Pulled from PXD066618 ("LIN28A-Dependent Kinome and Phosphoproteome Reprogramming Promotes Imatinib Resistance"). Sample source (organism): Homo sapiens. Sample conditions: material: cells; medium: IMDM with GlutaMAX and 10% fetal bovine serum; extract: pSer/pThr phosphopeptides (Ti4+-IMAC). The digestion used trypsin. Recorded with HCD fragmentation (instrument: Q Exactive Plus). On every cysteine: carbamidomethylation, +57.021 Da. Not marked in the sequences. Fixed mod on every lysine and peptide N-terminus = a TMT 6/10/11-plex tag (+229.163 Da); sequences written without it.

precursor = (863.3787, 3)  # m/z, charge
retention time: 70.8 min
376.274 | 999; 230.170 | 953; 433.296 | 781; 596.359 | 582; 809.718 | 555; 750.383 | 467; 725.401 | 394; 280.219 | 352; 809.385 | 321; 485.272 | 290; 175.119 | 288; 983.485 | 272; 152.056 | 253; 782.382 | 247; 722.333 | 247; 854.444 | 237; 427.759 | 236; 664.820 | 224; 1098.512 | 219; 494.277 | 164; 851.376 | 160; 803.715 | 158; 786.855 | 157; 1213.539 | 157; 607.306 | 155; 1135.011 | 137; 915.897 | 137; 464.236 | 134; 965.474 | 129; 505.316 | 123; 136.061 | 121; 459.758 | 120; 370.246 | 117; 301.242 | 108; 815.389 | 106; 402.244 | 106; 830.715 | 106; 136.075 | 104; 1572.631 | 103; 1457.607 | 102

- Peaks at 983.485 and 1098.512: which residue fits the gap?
  Peak-to-peak difference 115.027; matches aspartate (D), residue mass 115.027.

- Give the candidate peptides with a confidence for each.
  KM(+15.99)S(+79.97)DDEDDDEEEYGK, probability 99%

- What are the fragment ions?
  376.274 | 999 [y1]; 230.170 | 953 [intact tag]; 433.296 | 781 [y2]; 596.359 | 582 [y3]; 809.718 | 555 [none]; 750.383 | 467 [none]; 725.401 | 394 [y4]; 280.219 | 352 [none]; 809.385 | 321 [none]; 485.272 | 290 [none]; 175.119 | 288 [none]; 983.485 | 272 [y6]; 152.056 | 253 [none]; 782.382 | 247 [none]; 722.333 | 247 [none]; 854.444 | 237 [y5]; 427.759 | 236 [none]; 664.820 | 224 [none]; 1098.512 | 219 [y7]; 494.277 | 164 [none]; 851.376 | 160 [none]; 803.715 | 158 [none]; 786.855 | 157 [none]; 1213.539 | 157 [y8]; 607.306 | 155 [none]; 1135.011 | 137 [none]; 915.897 | 137 [none]; 464.236 | 134 [none]; 965.474 | 129 [y6-H2O]; 505.316 | 123 [none]; 136.061 | 121 [none]; 459.758 | 120 [b4-H3PO4++]; 370.246 | 117 [none]; 301.242 | 108 [none]; 815.389 | 106 [none]; 402.244 | 106 [b3-H3PO4++]; 830.715 | 106 [precursor-H3PO4+++]; 136.075 | 104 [immonium Y]; 1572.631 | 103 [y11]; 1457.607 | 102 [y10]

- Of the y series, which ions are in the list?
  y1, y2, y3, y4, y5, y6, y7, y8, y10 and y11.

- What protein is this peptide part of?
  Transcription elongation factor SPT6 (SUPT6H, Q7KZ85), residues 123 to 137.

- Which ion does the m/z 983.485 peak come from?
  mz=983.485; ion=y6; description=the last 6 residues (EEEYGK), charge 1+